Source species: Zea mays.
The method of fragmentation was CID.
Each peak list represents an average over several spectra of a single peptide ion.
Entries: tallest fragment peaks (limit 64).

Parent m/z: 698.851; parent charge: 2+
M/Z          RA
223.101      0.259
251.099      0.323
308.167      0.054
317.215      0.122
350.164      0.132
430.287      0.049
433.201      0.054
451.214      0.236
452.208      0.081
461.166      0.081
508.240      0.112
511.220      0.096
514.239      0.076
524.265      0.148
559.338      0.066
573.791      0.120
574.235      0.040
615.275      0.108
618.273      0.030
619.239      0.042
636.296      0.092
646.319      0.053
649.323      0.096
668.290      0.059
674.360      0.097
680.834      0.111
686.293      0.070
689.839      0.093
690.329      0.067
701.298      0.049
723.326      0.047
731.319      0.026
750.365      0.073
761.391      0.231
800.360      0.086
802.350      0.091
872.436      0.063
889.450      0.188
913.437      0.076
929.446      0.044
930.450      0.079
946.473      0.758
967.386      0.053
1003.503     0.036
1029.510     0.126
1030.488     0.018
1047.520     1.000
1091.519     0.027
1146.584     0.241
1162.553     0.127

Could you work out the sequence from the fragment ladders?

The precursor ion (m/z 698.851, charge 2+) has a neutral mass of 1395.687 Da.

y fragments, read from the C-terminus, starting with one water and one proton (19.018):
y? 317.215: +298.197 = an unread stretch
y? 559.338: +242.123 = possibly E + L/I, or K + N
y? 674.360: +115.022 = D
y? 761.391: +87.031 = S
y? 889.450: +128.059 = Q
y? 946.473: +57.023 = G
y? 1047.520: +101.047 = T
y? 1146.584: +99.064 = V
Spacing between the final y ion and MH+: 250.11 = possibly S + Y

b-ion ladder, read starting at the N-terminus, from a single proton (1.007):
b2 251.099: +250.092 = possibly C + F, or S + Y
b3 350.164: +99.065 = V
b4 451.214: +101.050 = T
b5 508.240: +57.026 = G
b6 636.296: +128.056 = Q
b7 723.326: +87.030 = S
b9 967.386: +244.060 = possibly D + E

Given the precursor mass, the b ion at 967.386 and the y ion at 559.338 break bonds that are 129.02 apart: E
Given the precursor mass, the b ion at 967.386 and the y ion at 317.215 break bonds that are 113.10 apart: L/I

From these steps alone: <gap 250.092>VTGQSDEL<gap 298.197>. Read L as L or I.

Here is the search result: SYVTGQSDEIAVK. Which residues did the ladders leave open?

SY weighs 250.095, for the gap of 250.092.
AVK weighs 298.200, for the gap of 298.197.
The peptide's calculated mass is 1395.688 Da.

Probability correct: 99%
Explained peaks:
223.10	a2+
251.10	b2+
317.22	y3+
350.16	b3+
433.20	b4-H2O+
451.21	b4+
508.24	b5+
524.27	y10++
559.34	y5+
573.79	y11++
618.27	b6-H2O+
636.30	b6+
646.32	y12-H2O++
674.36	y6+
689.84	precursor-H2O++
690.33	precursor-NH3++
723.33	b7+
761.39	y7+
872.44	y8-NH3+
889.45	y8+
929.45	y9-NH3+
946.47	y9+
967.39	b9+
1029.51	y10-H2O+
1030.49	y10-NH3+
1047.52	y10+
1146.58	y11+